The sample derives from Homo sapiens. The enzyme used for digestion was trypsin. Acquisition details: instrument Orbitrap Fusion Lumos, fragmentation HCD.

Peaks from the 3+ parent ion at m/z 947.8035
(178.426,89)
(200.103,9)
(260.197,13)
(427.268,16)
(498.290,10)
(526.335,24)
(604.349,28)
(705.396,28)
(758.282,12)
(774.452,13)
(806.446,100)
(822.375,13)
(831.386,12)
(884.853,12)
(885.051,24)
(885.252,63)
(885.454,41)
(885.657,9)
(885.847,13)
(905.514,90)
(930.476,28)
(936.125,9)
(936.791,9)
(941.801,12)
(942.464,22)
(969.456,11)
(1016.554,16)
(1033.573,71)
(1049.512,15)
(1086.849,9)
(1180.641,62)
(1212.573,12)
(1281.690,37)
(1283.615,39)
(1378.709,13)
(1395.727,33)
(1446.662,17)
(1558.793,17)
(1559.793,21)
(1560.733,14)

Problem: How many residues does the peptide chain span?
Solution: Residue count: 25.

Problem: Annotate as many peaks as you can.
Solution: b2+ at 200.103; y2+ at 260.197; b4+ at 427.268; b5+ at 526.335; y6+ at 604.349; y7+ at 705.396; b7+ at 774.452; y8+ at 806.446; b14-H2O++ at 822.375; b14++ at 831.386; y9+ at 905.514; parent-H2O+++ at 941.801; y10-NH3+ at 1016.554; y10+ at 1033.573; b9+ at 1049.512; y11+ at 1180.641; b10+ at 1212.573; y12+ at 1281.690; b11+ at 1283.615; y13-NH3+ at 1378.709; y13+ at 1395.727; b12+ at 1446.662; y14+ at 1558.793; y14+ isotope at 1559.793

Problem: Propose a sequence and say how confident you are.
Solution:
1. AQKVVTFC[Carbamidomethyl]DYAYNTFQVTTGGMVLK (prob. 99%)

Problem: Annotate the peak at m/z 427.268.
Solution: The peak at m/z 427.268 is the ion b4+, which here means the first 4 residues (AQKV), charge 1+.